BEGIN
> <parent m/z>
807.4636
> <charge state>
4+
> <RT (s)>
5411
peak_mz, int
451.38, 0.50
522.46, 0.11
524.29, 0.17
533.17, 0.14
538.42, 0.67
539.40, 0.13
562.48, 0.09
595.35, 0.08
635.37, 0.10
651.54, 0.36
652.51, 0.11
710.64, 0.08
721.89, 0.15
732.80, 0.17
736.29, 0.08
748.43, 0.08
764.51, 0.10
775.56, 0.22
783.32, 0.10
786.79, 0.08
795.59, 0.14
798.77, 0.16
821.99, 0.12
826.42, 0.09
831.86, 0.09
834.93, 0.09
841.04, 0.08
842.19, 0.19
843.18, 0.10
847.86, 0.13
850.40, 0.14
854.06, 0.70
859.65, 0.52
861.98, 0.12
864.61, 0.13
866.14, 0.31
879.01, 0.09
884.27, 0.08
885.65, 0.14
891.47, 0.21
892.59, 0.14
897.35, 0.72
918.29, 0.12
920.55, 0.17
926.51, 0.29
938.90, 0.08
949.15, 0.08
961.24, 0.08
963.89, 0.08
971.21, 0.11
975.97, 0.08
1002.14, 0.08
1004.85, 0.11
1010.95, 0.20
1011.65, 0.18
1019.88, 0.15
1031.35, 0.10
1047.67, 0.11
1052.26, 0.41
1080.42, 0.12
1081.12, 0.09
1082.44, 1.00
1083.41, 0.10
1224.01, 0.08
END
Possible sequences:
* QSTWEK(+304.21)PDDLK(+304.21)TPAEQLLSK(+304.21) (98%)
Mods: a TMTpro tag on K6, a TMTpro tag on K11 and a TMTpro tag on K20; Error: +5.8 ppm; Share of listed intensity explained: 43%; Backbone bonds with an ion: 10 of 19; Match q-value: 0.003; Protein match: Pre-mRNA-processing factor 40 homolog A (PRPF40A, O75400); Position in protein: 165-184; Protein's organism: Homo sapiens; Order taken from the database: Q1-T3, W4-E5, P7-L10, K11-T12, P13-A14, E15-Q16
Interpreted peaks: {"y1": 451.38, "y2": 538.42, "y2+i": 539.40, "y8^2": 595.35, "y3": 651.54, "y3+i": 652.51, "b14^3": 736.29, "y4": 764.51, "b17^3": 859.65, "y10^2": 861.98, "y15^3": 866.14, "b18^3": 897.35, "y17^3": 971.21, "b12^2": 1019.88, "b6-NH3": 1047.67, "y14^2": 1082.44}

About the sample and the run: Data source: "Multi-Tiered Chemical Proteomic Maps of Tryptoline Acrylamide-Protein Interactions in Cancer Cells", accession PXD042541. The sample under study is from Homo sapiens. Experimental condition: strain: Ramos; material: cells. Proteins were cut into peptides with trypsin. Acquired with CID fragmentation. The fragment scans are low resolution (about ±0.5 m/z).